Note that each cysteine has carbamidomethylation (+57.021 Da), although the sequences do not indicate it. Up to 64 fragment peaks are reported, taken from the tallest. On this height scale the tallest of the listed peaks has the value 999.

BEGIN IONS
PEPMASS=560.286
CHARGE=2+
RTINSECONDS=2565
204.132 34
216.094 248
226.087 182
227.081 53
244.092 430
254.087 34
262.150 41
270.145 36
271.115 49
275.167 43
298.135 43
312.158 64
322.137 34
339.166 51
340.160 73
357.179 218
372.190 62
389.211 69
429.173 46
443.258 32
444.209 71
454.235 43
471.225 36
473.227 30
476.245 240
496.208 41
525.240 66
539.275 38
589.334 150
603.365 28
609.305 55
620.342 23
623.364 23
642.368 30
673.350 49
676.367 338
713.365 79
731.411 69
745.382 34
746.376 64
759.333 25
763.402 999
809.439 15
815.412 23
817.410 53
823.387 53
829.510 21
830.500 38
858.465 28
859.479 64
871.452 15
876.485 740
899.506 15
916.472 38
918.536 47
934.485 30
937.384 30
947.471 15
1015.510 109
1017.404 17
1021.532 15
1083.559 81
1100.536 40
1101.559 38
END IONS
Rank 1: NEISSLSNAGK 0.99
Elemental formula: C45H78N14O19
Calculated mass: 1118.5568 Da
Bonds covered: 8 of 10
Residues the ladder does not order: N1-E2, G10-K11
Marked peaks: 204.13 y2; 216.09 a2; 244.09 b2; 275.17 y3; 339.17 b3-18; 357.18 b3; 372.19 y4-17; 389.21 y4; 444.21 b4; 476.25 y5; 589.33 y6; 676.37 y7; 745.38 y8-18; 746.38 y8-17; 763.40 y8; 858.47 y9-18; 876.49 y9

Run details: Organism: Xenopus laevis. Recorded for this sample: material: chromatin immunoprecipitate from sperm nuclei replicated in egg extract; extract: formaldehyde cross-linked chromatin immunoprecipitation, in-gel tryptic digest. The digestion used trypsin. Instrument used: TripleTOF 4600.